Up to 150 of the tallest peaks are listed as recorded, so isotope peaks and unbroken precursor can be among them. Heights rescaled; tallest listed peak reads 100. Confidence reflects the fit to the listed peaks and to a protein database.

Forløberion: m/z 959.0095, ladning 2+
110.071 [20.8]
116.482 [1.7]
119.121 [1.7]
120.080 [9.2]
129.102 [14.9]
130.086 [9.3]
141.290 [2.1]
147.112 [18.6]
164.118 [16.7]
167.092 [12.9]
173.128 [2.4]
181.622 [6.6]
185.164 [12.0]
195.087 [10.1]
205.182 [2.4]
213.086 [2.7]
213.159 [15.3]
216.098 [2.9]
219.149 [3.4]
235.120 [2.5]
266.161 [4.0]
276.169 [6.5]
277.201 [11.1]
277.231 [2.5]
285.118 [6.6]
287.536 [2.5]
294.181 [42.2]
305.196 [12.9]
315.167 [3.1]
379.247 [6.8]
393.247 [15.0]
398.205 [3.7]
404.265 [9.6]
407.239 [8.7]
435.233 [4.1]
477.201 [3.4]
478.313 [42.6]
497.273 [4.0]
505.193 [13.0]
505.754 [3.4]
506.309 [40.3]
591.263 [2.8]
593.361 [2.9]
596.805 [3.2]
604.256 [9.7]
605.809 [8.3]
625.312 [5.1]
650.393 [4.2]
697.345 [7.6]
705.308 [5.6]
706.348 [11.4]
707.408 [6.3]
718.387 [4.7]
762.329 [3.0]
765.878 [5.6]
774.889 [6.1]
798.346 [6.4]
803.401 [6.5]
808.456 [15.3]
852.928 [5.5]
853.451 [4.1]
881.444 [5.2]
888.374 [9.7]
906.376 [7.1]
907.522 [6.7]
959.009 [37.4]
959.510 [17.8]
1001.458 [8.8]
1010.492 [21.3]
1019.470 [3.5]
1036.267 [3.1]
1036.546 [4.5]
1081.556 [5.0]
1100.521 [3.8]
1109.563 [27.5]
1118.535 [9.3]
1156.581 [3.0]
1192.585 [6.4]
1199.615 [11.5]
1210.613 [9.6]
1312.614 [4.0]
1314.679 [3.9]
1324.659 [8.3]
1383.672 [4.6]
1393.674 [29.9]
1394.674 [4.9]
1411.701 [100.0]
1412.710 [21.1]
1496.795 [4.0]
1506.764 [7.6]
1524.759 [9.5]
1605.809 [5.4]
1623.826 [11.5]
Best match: VLVGHPDYEVTGGSIVFK - almost certain, 99%
Modified residues: none
Monoisotopic mass: 1916.0044 Da
Explained intensity: 80%
Backbone bonds with an ion: 16 of 17
Observed mass: 1916.004 Da
Peak annotations: 1411.701 [b14], 478.313 [a5], 294.181 [y2], 506.309 [b5], 959.009 [precursor²⁺], 1393.674 [b14-H2O], 1109.563 [b10], 1010.492 [b9], 1412.710 [b14 iso1], 110.071 [immonium H], 147.112 [y1], 959.510 [precursor²⁺ iso1], 213.159 [b2], 808.456 [y8], 393.247 [y3], 129.102 [y1-H2O], 505.193 [internal PDYE], 167.092 [internal GH-CO], 185.164 [a2], 1623.826 [b16], 1199.615 [y11], 706.348 [b14²⁺], 195.087 [internal GH], 604.256 [internal PDYEV], 1210.613 [b11], 1524.759 [b15], 130.086 [y1-NH3], 120.080 [immonium F], 407.239 [internal LVGH], 605.809 [b11²⁺], 1324.659 [b13], 1506.764 [b15-H2O], 697.345 [b14-H2O²⁺], 907.522 [y9], 803.401 [y15²⁺], 276.169 [y2-H2O], 1192.585 [b11-H2O], 707.408 [y7], 774.889 [y14²⁺], 765.878 [y14-H2O²⁺], 705.308 [internal PDYEVT], 852.928 [y16²⁺], 1605.809 [y15], 881.444 [b8], 625.312 [b12-H2O²⁺], 1394.674 [b14-H2O iso1], 718.387 [b7], 650.393 [y6], 853.451 [a8], 1314.679 [y12], 505.754 [b9²⁺], 596.805 [b11-H2O²⁺], 315.167 [internal VTGG], 593.361 [y5], 216.098 [internal TGG], 213.086 [internal PD], 235.120 [internal HP]

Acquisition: The sample was prepared from Arabidopsis thaliana. The sample: genotype: DCS3 overexpression (HA tag); treatment: immunoprecipitation bait DCS3 (HA tag). The proteins had been digested by trypsin. Fragment spectra were generated by HCD and measured on Orbitrap Fusion.